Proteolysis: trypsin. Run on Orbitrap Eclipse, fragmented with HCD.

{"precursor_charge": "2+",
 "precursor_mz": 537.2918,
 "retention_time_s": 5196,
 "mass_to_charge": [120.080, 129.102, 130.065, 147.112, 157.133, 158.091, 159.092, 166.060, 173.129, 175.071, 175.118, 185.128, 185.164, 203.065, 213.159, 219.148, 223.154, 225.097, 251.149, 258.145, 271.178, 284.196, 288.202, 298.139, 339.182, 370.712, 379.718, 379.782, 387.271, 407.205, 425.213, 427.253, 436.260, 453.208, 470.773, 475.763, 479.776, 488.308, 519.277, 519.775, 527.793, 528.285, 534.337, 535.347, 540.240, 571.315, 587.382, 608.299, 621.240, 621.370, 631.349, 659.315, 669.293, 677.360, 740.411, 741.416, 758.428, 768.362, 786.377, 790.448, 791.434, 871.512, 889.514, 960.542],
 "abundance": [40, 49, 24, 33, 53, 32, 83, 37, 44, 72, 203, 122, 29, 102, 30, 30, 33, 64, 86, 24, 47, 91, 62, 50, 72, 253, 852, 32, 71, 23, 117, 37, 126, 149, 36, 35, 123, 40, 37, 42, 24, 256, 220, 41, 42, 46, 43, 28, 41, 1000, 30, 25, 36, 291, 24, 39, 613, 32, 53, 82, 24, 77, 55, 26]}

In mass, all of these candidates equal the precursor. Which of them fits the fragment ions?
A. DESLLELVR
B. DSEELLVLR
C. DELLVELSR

Answer: B, DSEELLVLR.

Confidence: 0.90
Marked peaks:
158.091  y1-NH3
175.071  a2
175.118  y1
203.065  b2
271.178  y2-NH3
288.202  y2
387.271  y3
427.253  y7-H2O^2+
436.260  y7^2+
470.773  y8-H2O^2+
479.776  y8^2+
528.285  p-H2O^2+
669.293  b6-H2O
768.362  b7-H2O
786.377  b7
871.512  y7